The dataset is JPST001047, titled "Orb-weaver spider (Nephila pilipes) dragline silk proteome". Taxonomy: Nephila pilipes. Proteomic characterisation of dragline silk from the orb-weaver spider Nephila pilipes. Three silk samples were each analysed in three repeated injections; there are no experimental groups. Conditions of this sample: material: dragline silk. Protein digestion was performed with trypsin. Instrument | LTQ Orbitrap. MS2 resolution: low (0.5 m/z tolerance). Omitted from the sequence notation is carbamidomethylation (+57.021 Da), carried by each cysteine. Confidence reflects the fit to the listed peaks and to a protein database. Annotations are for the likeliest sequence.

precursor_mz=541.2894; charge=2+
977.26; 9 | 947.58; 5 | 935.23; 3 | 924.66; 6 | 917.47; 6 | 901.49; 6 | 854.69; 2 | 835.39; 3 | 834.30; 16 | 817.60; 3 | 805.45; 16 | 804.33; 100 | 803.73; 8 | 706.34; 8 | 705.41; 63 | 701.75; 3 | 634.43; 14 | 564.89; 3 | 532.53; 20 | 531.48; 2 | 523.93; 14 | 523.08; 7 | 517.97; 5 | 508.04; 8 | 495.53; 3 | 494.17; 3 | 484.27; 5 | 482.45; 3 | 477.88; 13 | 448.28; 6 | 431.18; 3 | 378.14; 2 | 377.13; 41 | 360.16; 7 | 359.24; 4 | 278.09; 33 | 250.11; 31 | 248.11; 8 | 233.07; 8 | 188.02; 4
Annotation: y_2 +TK 248.11; y_5 +CLI 634.43; y_6 +A 705.41; y_7 +V 804.33; y_8^2 +Y 484.27; b_2 +NY 278.09; b_3 +V 377.13; b_4 +A 448.28; b_7 +CLI 834.30; b_8 +T 935.23; b_3-H2O 359.24; b_3-NH3 360.16; b_4-NH3 431.18; b_8-H2O 917.47; a_2 250.11; parent-H2O^2 532.53; b_3 M+1 378.14; y_6 M+1 706.34; y_7 M+1 805.45; b_7 M+1 835.39
Putative peptide: NYVACLITK - 99%
Modified residues: only the fixed ones
Formula: C48H80N12O14S
Calculated monoisotopic mass: 1080.5638 Da
Precursor mass error: +0.4 ppm
Share of listed intensity explained: 77%
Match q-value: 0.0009
Precursor neutral mass: 1080.564 Da